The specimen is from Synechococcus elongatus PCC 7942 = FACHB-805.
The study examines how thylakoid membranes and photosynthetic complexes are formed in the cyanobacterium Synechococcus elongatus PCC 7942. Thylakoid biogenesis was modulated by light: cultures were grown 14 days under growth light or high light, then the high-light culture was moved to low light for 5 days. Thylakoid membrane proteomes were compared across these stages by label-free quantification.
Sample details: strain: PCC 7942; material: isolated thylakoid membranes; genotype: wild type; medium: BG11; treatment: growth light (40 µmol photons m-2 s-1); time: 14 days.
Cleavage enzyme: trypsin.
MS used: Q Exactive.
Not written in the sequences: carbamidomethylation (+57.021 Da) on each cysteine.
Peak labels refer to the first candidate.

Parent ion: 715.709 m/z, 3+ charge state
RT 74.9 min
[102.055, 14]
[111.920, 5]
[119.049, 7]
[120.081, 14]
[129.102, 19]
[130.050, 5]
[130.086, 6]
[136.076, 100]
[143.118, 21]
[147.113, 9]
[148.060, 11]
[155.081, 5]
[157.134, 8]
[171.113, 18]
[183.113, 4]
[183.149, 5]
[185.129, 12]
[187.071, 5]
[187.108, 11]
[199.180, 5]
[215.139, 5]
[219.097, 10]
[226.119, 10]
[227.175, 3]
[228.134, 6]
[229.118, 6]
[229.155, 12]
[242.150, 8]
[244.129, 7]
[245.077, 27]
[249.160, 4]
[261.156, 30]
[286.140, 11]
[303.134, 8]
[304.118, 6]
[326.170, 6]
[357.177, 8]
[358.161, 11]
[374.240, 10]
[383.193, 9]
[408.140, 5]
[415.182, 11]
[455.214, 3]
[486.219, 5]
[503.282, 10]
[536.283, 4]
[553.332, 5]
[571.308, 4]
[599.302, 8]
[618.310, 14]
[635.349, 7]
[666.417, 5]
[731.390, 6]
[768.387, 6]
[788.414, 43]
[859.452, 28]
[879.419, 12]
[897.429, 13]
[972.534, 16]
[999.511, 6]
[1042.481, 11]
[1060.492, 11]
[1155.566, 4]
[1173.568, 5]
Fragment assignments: 147.11 -> y1 +K | 261.16 -> y2 +N | 374.24 -> y3 +I | 503.28 -> y4 +E | 618.31 -> y5 +D | 731.39 -> y6 +L | 788.41 -> y7 +G | 859.45 -> y8 +A | 972.53 -> y9 +L | 171.11 -> b2 +VA | 228.13 -> b3 +G | 768.39 -> b9 | 897.43 -> b10 +E | 1060.49 -> b11 +Y | 1173.57 -> b12 +L | 129.10 -> y1-18 | 130.09 -> y1-17 | 244.13 -> y2-17 | 635.35 -> b8-18 | 879.42 -> b10-18 | 1042.48 -> b11-18 | 1155.57 -> b12-18 | 143.12 -> a2 | 155.08 -> internal-GP | 157.13 -> internal-LA-28 | 185.13 -> internal-LA | 199.18 -> internal-LL-28 | 227.18 -> internal-LL | 229.12 -> internal-ID | 242.15 -> internal-LAG | 245.08 -> internal-DE | 286.14 -> internal-GLD | 326.17 -> internal-PID | 357.18 -> internal-EIN | 358.16 -> internal-IDE | 383.19 -> internal-GPID | 408.14 -> internal-DEY | 415.18 -> internal-GLDE | 455.21 -> internal-PIDE | 102.06 -> immonium E | 136.08 -> immonium Y
Possible sequences:
- VAGGTGPIDEYLLAGLDEINK (confidence 0.99)
PTMs: none; Explained intensity: 78%; Cleavages seen: 14 of 20; Neutral mass: 2144.105 Da; Stretches of unproven order: V1-A2, G4-D9